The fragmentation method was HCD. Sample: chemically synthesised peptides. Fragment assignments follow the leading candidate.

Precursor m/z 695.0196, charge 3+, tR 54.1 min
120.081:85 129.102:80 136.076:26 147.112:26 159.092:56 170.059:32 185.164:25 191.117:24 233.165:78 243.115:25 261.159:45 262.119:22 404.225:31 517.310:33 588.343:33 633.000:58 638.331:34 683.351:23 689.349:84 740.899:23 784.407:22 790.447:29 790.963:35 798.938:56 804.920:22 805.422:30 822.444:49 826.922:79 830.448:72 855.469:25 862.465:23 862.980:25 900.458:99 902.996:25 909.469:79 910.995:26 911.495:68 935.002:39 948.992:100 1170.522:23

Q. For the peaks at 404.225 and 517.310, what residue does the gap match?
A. The match is leucine or isoleucine (L/I): gap 113.085, residue mass 113.084.

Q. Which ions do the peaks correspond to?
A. 404.225 y4; 517.310 y5; 588.343 y6; 822.444 y8; 909.469 y9; 740.899 y14++; 826.922 y16++; 900.458 y17++; 948.992 y18++; 805.422 y8-NH3; 689.349 precursor-NH3+++; 120.081 imm F; 159.092 imm W

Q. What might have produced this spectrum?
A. WPFGDGLC[Carbamidomethyl]KLSSFALAGTR
ID confidence: 0.99
Lower-ranked matches: nothing close

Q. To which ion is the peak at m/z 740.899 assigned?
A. Assignment for m/z 740.899: y14++, i.e. the last 14 residues (GLCKLSSFALAGTR), charge 2+.

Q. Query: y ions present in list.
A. y4, y5, y6, y8, y9, y14, y16, y17 and y18.

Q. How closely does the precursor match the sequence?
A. By calculation the m/z is 695.0192, which means an error of +0.6 ppm.